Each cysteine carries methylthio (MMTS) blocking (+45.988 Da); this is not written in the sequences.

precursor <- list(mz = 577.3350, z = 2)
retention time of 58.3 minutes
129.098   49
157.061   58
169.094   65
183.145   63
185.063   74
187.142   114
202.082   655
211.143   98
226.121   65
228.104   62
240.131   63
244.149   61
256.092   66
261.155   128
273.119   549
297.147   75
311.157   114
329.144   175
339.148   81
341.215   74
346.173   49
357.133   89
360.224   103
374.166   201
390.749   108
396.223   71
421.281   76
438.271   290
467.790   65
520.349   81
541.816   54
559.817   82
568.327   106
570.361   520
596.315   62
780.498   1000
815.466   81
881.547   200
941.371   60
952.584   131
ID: SNATPLPIVNK
Confidence: 0.99
Mods: none
Chemical formula: C51H88N14O16
Precursor mass error: +4.5 ppm
Matched intensity: 68%
Bonds covered: 6 of 10
Ion assignments:
261.155 y2
360.224 y3
570.361 y5
780.498 y7
390.749 y7 2+
881.547 y8
952.584 y9
202.082 b2
273.119 b3
374.166 b4
467.790 y9-H2O 2+
256.092 b3-NH3
346.173 a4
568.327 precursor-H2O 2+
211.143 int PL
421.281 int PLPI
520.349 int PLPIV

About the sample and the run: The digest was prepared with trypsin. Note that the instrument was LTQ Orbitrap Elite.